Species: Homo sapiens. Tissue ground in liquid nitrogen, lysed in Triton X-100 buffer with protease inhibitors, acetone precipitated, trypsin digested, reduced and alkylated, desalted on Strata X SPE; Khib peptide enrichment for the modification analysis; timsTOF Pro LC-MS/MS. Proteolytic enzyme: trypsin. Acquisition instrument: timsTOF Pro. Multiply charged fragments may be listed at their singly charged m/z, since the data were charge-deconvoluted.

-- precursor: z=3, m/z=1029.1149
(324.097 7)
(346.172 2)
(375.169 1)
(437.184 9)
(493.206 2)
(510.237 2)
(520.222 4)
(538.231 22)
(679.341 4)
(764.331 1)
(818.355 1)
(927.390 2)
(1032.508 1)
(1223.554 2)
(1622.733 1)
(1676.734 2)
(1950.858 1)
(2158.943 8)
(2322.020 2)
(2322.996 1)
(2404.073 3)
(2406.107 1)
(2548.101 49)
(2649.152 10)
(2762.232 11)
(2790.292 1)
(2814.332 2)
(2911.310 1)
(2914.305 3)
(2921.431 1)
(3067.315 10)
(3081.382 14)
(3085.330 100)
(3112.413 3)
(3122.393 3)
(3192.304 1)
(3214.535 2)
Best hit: YC(cam)LTPEYPELGEPAHNHHAHN(deam)YYNSA, 20%; or YC(cam)LTPEYPELGEPAHN(deam)HHAHNYYNSA, 15%; or YC(cam)LTPEYPELGEPAHNHHAHNYYN(deam)SA, 15%
Too few site-determining ions to place the modification firmly.
Observed mass: 3084.323 Da
Peak labels (first sequence): 324.097 = b2+, 375.169 = int(C(cam)LT), 437.184 = b3+, 510.237 = a4+, 520.222 = b4-H2O+, 538.231 = b4+, 764.331 = b6+, 927.390 = b7+, 2158.943 = y19+, 2322.020 = y20+, 2548.101 = y22+, 2649.152 = y23+, 2762.232 = y24+, 3085.330 = precursor+